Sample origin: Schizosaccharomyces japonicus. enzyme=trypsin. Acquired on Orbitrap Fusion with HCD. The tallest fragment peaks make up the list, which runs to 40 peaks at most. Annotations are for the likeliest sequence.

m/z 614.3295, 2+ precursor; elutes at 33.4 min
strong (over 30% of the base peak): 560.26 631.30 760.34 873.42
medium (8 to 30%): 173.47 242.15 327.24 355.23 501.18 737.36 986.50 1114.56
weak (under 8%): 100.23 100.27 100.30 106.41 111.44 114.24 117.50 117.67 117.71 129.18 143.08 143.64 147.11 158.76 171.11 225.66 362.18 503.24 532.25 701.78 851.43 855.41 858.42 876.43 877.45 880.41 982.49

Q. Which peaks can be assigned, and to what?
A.
y4 503.24
y5 +G 560.26
y6 +A 631.30
y7 +E 760.34
y8 +L 873.42
y9 +I 986.50
y11 +GA 1114.56
b2 +IG 171.11
b3 +A 242.15
b4 +I 355.23
y8-H2O 855.41
a4 327.24

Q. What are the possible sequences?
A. IGAILEAGC(cam)APR
Confidence: 0.99

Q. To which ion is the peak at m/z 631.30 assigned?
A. The signal at m/z 631.30 is annotated y6: the last 6 residues (AGCAPR), charge 1+.

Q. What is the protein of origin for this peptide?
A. Importin subunit alpha (imp1, B6JWR2), residues 285 to 296.

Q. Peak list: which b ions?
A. b2, b3 and b4.